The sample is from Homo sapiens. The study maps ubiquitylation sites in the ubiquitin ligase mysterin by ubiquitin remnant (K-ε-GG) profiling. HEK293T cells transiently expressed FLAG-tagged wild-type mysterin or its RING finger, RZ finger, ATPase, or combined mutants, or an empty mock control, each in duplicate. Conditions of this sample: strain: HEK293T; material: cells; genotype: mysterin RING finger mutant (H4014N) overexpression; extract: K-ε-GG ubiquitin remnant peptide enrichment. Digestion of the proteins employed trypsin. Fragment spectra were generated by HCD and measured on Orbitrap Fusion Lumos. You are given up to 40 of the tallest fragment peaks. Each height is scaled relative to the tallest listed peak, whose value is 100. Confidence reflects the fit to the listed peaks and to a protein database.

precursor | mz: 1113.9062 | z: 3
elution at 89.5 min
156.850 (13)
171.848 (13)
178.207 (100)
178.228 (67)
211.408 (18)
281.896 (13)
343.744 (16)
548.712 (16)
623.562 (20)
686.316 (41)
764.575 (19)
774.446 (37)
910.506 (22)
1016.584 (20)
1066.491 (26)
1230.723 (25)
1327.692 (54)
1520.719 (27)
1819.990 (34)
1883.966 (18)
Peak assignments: b6 = 686.316; y8 = 774.446; y16++ = 910.506; y9 = 1016.584; b9 = 1066.491; y11 = 1230.723; y25++ = 1327.692; b15 = 1520.719; y16 = 1819.990
Plausible peptides:
1. APPYQEPPWGGPATAPYSLETLK(+114.04)GGTILGTR: 60%
2. something else: 40%